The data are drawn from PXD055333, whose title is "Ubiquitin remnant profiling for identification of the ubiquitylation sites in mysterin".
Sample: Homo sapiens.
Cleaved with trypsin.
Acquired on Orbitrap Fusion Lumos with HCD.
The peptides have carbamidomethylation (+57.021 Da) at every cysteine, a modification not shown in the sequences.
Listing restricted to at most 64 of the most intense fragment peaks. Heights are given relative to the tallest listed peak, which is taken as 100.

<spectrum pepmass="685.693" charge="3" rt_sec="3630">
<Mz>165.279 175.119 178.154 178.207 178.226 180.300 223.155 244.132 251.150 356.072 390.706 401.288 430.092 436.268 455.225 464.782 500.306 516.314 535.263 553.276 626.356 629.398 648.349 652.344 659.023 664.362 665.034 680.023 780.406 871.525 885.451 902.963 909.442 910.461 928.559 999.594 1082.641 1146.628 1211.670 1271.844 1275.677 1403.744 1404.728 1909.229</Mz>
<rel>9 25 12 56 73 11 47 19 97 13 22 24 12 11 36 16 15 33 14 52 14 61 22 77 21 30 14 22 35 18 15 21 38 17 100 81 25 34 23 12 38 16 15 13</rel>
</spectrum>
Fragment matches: {"y1": 175.119, "y3": 401.288, "y4": 516.314, "y5": 629.398, "y6": 871.525, "y6 2+": 436.268, "y7": 928.559, "y7 2+": 464.782, "y8": 999.594, "y8 2+": 500.306, "y9": 1146.628, "y10": 1275.677, "y11": 1403.744, "y15 2+": 902.963, "b2": 251.150, "b5": 553.276, "b6": 652.344, "b7": 780.406, "b7 2+": 390.706, "b8": 909.442, "b8 2+": 455.225, "y10-CH4SO": 1211.670, "b5-H2O": 535.263, "a2": 223.155, "precursor-CH4SO 3+": 664.362, "precursor-NH3 3+": 680.023}
Peptide: HLSSQVQEM[Oxidation]AGK[GG]IDLLR (99%)
Calculated mass: 2054.0579 Da | Intensity explained: 73% | Bond coverage: 12 of 16 | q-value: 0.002 | Source protein: E3 ubiquitin-protein ligase RNF213 (RNF213, Q63HN8) | Position in protein: 1212-1228 | Organism: Homo sapiens | Precursor neutral mass: 2054.057 Da | Cleavage: one end was not made by the enzyme